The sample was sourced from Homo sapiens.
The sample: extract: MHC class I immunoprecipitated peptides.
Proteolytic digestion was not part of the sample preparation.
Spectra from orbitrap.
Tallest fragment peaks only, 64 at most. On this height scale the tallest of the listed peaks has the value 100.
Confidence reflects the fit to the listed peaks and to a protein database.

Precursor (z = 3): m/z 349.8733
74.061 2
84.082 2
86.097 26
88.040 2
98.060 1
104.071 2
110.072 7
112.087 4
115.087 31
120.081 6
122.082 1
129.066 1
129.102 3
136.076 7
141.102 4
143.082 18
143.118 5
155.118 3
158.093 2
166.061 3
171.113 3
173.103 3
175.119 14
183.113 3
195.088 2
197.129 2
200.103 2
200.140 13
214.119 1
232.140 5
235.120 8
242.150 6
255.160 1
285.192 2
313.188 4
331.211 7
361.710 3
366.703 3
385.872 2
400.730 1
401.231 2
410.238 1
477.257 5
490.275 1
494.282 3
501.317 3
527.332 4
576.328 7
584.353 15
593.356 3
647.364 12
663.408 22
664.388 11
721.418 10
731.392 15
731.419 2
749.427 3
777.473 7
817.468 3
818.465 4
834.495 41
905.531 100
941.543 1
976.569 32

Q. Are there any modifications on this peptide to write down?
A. Nope.

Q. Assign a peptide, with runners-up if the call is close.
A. {"AAAGLAVYRR": "99%"}

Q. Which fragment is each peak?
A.
86.097	imm. L/I
112.087	imm. R-NH3
115.087	a2
129.066	int AG
136.076	imm. Y
143.082	b2
143.118	int GL-CO
158.093	y1-NH3
171.113	int GL
175.119	y1
200.103	int AAG
214.119	b3
242.150	int AGL
313.188	int AAGL
477.257	y3-NH3
490.275	int AVYR
494.282	y3
576.328	y4-NH3
593.356	y4
647.364	y5-NH3
664.388	y5
777.473	y6
817.468	y7-NH3
834.495	y7
905.531	y8
976.569	y9

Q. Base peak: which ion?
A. It is y8 at m/z 905.531: the last 8 residues (AGLAVYRR), charge 1+.